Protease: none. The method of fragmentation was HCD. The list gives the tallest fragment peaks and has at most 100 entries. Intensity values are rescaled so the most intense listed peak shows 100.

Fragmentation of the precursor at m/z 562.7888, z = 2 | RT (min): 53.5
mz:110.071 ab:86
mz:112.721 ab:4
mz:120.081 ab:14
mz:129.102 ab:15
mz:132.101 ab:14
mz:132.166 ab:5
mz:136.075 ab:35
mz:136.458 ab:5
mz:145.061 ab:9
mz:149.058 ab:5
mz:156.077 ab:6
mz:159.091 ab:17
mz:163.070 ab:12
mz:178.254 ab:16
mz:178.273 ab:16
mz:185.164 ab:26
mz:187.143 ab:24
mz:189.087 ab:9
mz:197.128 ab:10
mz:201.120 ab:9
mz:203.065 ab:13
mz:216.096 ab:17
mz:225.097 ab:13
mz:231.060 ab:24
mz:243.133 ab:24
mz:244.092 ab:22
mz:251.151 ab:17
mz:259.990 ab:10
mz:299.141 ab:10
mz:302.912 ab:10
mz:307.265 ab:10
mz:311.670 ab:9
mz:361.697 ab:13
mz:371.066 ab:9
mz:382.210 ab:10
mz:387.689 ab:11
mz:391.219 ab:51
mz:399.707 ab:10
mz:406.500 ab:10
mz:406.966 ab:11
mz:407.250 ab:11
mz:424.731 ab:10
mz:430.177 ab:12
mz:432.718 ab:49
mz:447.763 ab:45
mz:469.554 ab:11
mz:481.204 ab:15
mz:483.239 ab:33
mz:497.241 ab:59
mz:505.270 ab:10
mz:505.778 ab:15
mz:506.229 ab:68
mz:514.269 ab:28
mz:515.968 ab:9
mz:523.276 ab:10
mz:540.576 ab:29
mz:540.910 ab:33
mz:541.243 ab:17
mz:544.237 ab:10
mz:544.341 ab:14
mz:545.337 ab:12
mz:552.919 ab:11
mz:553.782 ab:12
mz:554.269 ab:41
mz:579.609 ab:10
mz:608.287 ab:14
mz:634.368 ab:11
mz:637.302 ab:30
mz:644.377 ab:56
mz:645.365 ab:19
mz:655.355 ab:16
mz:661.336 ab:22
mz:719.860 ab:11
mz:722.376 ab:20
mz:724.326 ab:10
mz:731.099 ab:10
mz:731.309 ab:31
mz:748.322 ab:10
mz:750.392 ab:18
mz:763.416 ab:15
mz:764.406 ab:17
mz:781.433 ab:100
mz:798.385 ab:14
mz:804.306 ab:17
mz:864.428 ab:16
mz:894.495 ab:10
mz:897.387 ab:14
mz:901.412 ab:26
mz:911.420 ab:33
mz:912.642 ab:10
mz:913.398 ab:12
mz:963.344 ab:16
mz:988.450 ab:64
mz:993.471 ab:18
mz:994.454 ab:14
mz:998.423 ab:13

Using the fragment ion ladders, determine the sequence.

A neutral mass of 1123.563 Da follows from the precursor at m/z 562.7888 with charge 2+.

The y series goes from the C-terminus, and its starting value is water plus a proton (19.018):
y1 132.101: +113.083 = L/I
y(n) 644.377: +512.276 = an open gap
y(n) 781.433: +137.056 = H
Subtract the last y ion from the whole peptide (MH+): 343.14 = an open gap

b series from the N-terminal end, starting value H+ (1.007):
b2 231.060: +230.053 = a mass that would fit D + D
b4 481.204: +250.144 = a gap consistent with H + L/I
b5 637.302: +156.098 = R
b6 750.392: +113.090 = L/I
b7 864.428: +114.036 = N
b8 993.471: +129.043 = E
Taking water and the last b ion from MH+ leaves 113.09 = L/I

Between the cleavages of b 231.060 and y 781.433, by the precursor mass: 113.08 = L/I

That gives (230.053 Da)LHRLNEL; these steps do not settle the rest. Mass does not tell L from I, so L stands for either.

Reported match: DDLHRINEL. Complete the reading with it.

The gap of 230.053 is DD, calculated 230.054.
Calculated mass 1123.562 Da; observed 1123.563 Da.

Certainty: near certain
Labelled peaks:
y1: 132.10
y5: 644.38
y6: 781.43
y6²⁺: 391.22
y7²⁺: 447.76
y8²⁺: 505.27
b2: 231.06
b4: 481.20
b5: 637.30
b6: 750.39
b7: 864.43
b7²⁺: 432.72
b8: 993.47
b8²⁺: 497.24
y2-H2O: 243.13
y6-H2O: 763.42
y6-NH3: 764.41
y6-H2O²⁺: 382.21
a2: 203.07
precursor-H2O²⁺: 553.78
precursor-NH3²⁺: 554.27
int LHR: 407.25
imm. H: 110.07